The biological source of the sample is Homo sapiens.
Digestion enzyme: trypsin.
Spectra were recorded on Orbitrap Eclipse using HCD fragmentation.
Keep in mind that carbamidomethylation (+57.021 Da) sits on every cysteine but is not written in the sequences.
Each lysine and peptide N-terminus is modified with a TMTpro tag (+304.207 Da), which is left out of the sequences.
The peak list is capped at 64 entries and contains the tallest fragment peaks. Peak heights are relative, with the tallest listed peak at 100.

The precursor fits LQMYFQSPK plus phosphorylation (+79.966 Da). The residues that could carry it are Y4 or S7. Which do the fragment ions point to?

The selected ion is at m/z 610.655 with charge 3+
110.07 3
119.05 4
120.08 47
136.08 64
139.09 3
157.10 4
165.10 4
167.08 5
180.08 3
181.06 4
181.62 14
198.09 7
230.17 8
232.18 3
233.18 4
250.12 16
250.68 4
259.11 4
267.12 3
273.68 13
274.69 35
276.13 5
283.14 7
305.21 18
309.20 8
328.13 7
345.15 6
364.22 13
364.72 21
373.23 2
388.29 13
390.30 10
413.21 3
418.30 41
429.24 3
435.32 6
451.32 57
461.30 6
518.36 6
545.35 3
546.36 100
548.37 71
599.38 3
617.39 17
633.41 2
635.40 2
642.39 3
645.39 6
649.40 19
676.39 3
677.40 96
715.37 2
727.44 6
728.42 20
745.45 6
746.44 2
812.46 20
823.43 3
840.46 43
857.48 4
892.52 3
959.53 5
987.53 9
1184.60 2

The ions y3 at 715.37, b4 at 840.46 and b5 at 987.53 fit S7 and not Y4. S7 is the modified position, so the peptide reads LQMYFQS(+79.97)PK.

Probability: 0.99
Labelled peaks:
  120.08 imm. F
  136.08 imm. Y
  274.69 y2++
  276.13 internal FQ
  305.21 cleaved tag
  309.20 y3-H3PO4++
  373.23 y4-H3PO4++
  390.30 a1
  413.21 y4-H2O++
  418.30 b1
  451.32 y1
  518.36 a2
  546.36 b2
  548.37 y2
  617.39 y3-H3PO4
  649.40 a3
  677.40 b3
  715.37 y3
  745.45 y4-H3PO4
  812.46 a4
  823.43 b4-NH3
  840.46 b4
  892.52 y5-H3PO4
  959.53 a5
  987.53 b5
  1184.60 b7-H3PO4